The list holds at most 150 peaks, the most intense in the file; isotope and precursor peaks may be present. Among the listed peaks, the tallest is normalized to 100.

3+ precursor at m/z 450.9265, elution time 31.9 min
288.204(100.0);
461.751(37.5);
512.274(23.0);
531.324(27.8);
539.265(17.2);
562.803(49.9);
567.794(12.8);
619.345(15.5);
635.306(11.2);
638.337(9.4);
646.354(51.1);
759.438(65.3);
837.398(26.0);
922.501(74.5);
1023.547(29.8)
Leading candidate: LLTTYLDKDLR
Certainty: 50%
Lower-ranked matches: LLTTYLDKDIR, 50%
The sequence fits with Ile and with Leu.
Observed mass: 1349.758 Da
Peak assignments for the first candidate: y2+ = 288.204, y7+ = 922.501, y6+ = 759.438, y5+ = 646.354, y9++ = 562.803, y7++ = 461.751, y8+ = 1023.547, y4+ = 531.324, y8++ = 512.274, y10++ = 619.345

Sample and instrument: Sample origin: Arabidopsis thaliana. Recorded for this sample: strain: Col-0; time: 2.5 weeks growth; medium: soil, 16 hour photoperiod. Digestion: trypsin. The peptides were measured on Q Exactive.